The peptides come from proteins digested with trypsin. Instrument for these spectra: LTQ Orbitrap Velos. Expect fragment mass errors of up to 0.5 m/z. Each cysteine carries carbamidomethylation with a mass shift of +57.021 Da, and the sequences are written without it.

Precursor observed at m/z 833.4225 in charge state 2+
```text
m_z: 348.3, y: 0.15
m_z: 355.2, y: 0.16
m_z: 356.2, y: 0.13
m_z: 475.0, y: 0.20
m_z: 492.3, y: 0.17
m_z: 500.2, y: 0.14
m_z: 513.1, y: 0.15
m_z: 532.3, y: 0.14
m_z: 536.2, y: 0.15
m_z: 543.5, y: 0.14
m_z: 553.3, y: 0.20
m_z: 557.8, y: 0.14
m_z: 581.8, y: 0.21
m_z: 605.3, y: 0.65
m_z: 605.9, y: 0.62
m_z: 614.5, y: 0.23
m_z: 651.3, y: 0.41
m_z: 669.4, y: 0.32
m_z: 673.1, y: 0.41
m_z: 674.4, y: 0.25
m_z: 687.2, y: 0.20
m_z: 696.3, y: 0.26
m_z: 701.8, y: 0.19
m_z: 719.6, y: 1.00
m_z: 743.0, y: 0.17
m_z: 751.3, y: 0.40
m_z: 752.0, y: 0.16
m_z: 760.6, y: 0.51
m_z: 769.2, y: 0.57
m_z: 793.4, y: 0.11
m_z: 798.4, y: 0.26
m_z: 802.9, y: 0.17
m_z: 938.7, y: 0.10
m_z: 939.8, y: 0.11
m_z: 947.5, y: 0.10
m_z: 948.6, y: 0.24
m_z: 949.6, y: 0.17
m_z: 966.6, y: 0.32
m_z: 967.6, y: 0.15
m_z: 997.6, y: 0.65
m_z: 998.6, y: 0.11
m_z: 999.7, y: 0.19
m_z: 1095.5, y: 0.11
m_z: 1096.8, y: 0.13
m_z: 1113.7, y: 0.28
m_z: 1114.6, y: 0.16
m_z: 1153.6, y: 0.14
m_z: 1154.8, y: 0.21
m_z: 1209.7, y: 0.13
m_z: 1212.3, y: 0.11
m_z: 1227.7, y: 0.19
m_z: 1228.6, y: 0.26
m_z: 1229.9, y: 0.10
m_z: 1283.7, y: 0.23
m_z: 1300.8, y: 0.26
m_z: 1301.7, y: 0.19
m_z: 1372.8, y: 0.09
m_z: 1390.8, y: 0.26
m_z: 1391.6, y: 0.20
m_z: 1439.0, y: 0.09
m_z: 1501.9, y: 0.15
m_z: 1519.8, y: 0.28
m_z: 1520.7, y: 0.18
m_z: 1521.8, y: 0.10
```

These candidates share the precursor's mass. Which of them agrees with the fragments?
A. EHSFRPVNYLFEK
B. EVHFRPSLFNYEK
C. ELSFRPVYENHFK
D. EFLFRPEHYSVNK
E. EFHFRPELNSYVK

Candidate B: EVHFRPSLFNYEK.

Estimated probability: 0.99
Assignments: 553.3: y4, 997.6: y8, 1153.6: y9, 1300.8: y10, 651.3: y10++, 719.6: y11++, 769.2: y12++, 669.4: b5, 966.6: b8, 1113.7: b9, 1227.7: b10, 614.5: b10++, 1390.8: b11, 1519.8: b12, 760.6: b12++, 1283.7: y10-NH3, 348.3: b3-H2O, 948.6: b8-H2O, 1209.7: b10-H2O, 1372.8: b11-H2O, 1501.9: b12-H2O, 967.6: b8 13C, 998.6: y8 13C, 1114.6: b9 13C, 1301.7: y10 13C, 1391.6: b11 13C, 1520.7: b12 13C